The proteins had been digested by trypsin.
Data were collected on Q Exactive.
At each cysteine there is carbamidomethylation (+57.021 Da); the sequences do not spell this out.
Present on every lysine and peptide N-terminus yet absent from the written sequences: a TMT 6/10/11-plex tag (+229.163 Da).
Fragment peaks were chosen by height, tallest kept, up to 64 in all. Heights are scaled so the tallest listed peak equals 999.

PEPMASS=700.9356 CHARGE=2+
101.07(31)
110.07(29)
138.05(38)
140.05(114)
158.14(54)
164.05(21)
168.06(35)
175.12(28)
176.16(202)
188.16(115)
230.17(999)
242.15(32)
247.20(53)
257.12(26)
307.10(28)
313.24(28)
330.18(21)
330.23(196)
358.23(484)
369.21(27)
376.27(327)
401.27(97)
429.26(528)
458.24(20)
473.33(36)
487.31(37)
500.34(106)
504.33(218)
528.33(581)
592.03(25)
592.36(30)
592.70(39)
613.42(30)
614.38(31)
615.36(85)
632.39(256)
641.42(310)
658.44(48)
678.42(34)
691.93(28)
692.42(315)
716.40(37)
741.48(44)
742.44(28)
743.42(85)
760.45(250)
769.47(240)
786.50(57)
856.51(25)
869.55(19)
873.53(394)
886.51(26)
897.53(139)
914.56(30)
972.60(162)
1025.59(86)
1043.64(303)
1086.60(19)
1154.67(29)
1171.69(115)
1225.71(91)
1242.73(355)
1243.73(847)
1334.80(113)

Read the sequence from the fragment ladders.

The precursor has m/z 700.9356 and charge 2+, which gives a neutral mass of 1399.857 Da.

y series, read from the C-terminus, beginning at water plus a proton (19.018):
y1 376.27: +357.25 = K(+229.16)
y2 504.33: +128.06 = Q
y3 632.39: +128.06 = Q
y4 760.45: +128.06 = Q
y5 873.53: +113.08 = L/I
y6 972.60: +99.07 = V
y7 1043.64: +71.04 = A
What is left from the last y ion to MH+: 357.22 = Q with the terminal +229.16

From a start of one proton (1.007), the b ions read from the N-terminal end:
b1 358.23: +357.22 = Q with the terminal +229.16
b2 429.26: +71.03 = A
b3 528.33: +99.07 = V
b4 641.42: +113.09 = L/I
b5 769.47: +128.05 = Q
b6 897.53: +128.06 = Q
b7 1025.59: +128.06 = Q
Gap from the last b ion to MH+ - H2O: 357.26 = K(+229.16)

Matched peptide: QAVLQQQK. Calculated mass: 1399.855 Da. The steps do not tell L from I, so the letters chosen there are not shown by the ladders.

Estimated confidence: 99%
Ions assigned: immonium Q = 101.07 | whole tag = 230.17 | internal-LQ = 242.15 | internal-QQ = 257.12 | a1 = 330.23 | b1 = 358.23 | y1 = 376.27 | a2 = 401.27 | b2 = 429.26 | y2-17 = 487.31 | a3 = 500.34 | y2 = 504.33 | b3 = 528.33 | a4 = 613.42 | y3-18 = 614.38 | y3-17 = 615.36 | y3 = 632.39 | b4 = 641.42 | precursor-18^2 = 691.93 | precursor-17^2 = 692.42 | a5 = 741.48 | y4-18 = 742.44 | y4-17 = 743.42 | y4 = 760.45 | b5 = 769.47 | y5-17 = 856.51 | y5 = 873.53 | b6 = 897.53 | y6 = 972.60 | b7 = 1025.59 | y7 = 1043.64